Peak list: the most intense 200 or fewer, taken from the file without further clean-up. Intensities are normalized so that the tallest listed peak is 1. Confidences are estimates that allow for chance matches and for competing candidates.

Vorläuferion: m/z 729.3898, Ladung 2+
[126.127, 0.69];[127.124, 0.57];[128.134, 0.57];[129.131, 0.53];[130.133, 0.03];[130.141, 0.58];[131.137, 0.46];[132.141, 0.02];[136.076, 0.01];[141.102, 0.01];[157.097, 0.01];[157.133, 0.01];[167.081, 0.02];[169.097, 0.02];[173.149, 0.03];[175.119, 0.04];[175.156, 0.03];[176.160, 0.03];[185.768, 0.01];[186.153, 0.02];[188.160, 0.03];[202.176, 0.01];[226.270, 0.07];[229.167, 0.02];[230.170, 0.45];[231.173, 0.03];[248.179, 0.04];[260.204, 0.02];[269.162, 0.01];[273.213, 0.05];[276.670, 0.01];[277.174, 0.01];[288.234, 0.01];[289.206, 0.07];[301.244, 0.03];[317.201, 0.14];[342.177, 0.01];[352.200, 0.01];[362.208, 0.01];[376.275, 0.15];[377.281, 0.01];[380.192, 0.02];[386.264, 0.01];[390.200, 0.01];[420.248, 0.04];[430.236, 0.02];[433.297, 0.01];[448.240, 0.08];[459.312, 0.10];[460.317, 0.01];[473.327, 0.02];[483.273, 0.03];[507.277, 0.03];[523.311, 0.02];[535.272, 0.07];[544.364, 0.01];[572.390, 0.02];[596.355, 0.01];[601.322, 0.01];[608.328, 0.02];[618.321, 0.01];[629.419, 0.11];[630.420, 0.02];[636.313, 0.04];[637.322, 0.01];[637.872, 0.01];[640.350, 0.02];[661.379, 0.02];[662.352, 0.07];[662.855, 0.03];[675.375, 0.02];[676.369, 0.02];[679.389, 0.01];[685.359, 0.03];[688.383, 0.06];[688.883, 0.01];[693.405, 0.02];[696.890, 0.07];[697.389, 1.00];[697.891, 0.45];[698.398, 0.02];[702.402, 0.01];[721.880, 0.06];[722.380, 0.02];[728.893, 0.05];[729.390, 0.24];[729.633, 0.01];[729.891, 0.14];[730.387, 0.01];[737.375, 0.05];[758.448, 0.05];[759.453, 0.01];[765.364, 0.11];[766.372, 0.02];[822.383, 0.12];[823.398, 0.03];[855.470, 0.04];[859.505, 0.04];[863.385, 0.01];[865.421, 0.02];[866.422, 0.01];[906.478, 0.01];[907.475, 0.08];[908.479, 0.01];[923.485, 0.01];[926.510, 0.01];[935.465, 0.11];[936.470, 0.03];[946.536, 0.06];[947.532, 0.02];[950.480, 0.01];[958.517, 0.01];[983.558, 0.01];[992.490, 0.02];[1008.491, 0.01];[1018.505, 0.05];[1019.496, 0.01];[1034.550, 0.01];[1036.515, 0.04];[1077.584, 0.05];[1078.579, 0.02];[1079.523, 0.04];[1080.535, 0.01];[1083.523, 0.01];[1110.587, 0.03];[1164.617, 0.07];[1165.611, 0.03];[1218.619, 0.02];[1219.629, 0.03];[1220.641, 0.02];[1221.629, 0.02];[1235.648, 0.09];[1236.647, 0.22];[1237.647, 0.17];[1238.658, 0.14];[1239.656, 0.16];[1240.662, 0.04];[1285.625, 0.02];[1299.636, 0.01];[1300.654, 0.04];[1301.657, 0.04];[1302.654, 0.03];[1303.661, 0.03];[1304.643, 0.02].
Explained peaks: 376.28 -> y1 +K[TMT6plex], 523.31 -> y2 +M[Oxidation], 693.41 -> y4 +GL, 317.20 -> b1 +[TMT6plex]-S, 448.24 -> b2 +M, 535.27 -> b3 +S, 636.31 -> b4 +T, 765.36 -> b5 +E, 822.38 -> b6 +G, 935.47 -> b7 +L, 459.31 -> y2-64, 629.42 -> y4-64, 859.51 -> y6-64, 906.48 -> y6-17, 946.54 -> y7-64, 1077.58 -> y8-64, 430.24 -> b2-18, 1018.51 -> b8-64, 289.21 -> a1, 420.25 -> a2, 507.28 -> a3, 608.33 -> a4, 907.48 -> a7, 697.39 -> parent-64^2, 729.39 -> parent^2, 230.17 -> tag ion, 126.13 -> reporter ion, 127.12 -> reporter ion, 128.13 -> reporter ion, 129.13 -> reporter ion, 130.13 -> reporter ion, 130.14 -> reporter ion, 131.14 -> reporter ion, 132.14 -> reporter ion M+1, 231.17 -> tag ion M+1, 377.28 -> y1 M+1, 460.32 -> y2-64 M+1, 630.42 -> y4-64 M+1, 637.32 -> b4 M+1, 697.89 -> parent-64^2 M+1, 698.40 -> parent-64^2 M+2, 729.89 -> parent^2 M+1, 730.39 -> parent^2 M+2, 766.37 -> b5 M+1, 908.48 -> a7 M+1, 936.47 -> b7 M+1, 947.53 -> y7-64 M+1, 1078.58 -> y8-64 M+1
Peptide candidates:
  [TMT6plex]-SMSTEGLM[Oxidation]K[TMT6plex]	99%
PTMs: a TMT 6/10/11-plex tag on the N-terminus, oxidation on M8 and a TMT 6/10/11-plex tag on K9 | Monoisotopic mass: 1456.7671 Da | Intensity explained: 72% | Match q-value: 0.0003 | Source protein: Citrate synthase, mitochondrial (CS, O75390) | Residues: 451-459 | Protein's organism: Homo sapiens | Neutral mass: 1456.765 Da | Stretches of unproven order: none

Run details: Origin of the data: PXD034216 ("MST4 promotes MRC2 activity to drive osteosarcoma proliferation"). organism=Homo sapiens. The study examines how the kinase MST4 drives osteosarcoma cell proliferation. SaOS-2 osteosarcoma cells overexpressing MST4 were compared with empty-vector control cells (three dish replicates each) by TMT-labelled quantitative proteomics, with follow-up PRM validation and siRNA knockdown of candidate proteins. Sample details: strain: SaOS-2; material: osteosarcoma cells; tmt mix: MST4 overexpression and empty vector control, three replicates each. The proteins were cleaved with trypsin. Instrument: Orbitrap Fusion; fragmentation: HCD.